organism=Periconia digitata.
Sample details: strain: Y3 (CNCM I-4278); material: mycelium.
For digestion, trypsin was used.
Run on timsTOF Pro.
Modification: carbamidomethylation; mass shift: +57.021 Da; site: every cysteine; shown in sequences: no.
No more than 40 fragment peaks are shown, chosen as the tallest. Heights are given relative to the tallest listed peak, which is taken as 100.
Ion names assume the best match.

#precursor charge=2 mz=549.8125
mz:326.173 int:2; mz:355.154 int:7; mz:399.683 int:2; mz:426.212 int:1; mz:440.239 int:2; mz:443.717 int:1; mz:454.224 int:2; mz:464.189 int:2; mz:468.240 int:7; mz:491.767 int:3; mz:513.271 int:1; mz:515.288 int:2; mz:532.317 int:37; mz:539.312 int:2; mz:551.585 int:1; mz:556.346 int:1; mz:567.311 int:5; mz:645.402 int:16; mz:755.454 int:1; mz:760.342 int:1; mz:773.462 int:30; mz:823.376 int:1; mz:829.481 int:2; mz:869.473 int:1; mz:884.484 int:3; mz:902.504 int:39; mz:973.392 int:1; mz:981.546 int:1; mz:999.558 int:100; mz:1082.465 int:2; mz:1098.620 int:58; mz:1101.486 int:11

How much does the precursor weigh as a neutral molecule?
First m/z − 1.00728, then × 2: 1097.610 Da.

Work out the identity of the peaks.
326.173: b(3), 454.224: b(4), 468.240: int. PEQI, 491.767: y(8)-NH3^2, 515.288: y(4)-NH3, 532.317: y(4), 539.312: a(5), 567.311: b(5), 645.402: y(5), 773.462: y(6), 884.484: y(7)-H2O, 902.504: y(7), 981.546: y(8)-H2O, 999.558: y(8), 1098.620: p

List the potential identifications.
VPEQIPLFR
Chance of being right: 99%
Next best: -

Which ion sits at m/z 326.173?
Assignment for m/z 326.173: b(3), i.e. the first 3 residues (VPE), charge 1+.

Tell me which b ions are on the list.
b3, b4 and b5.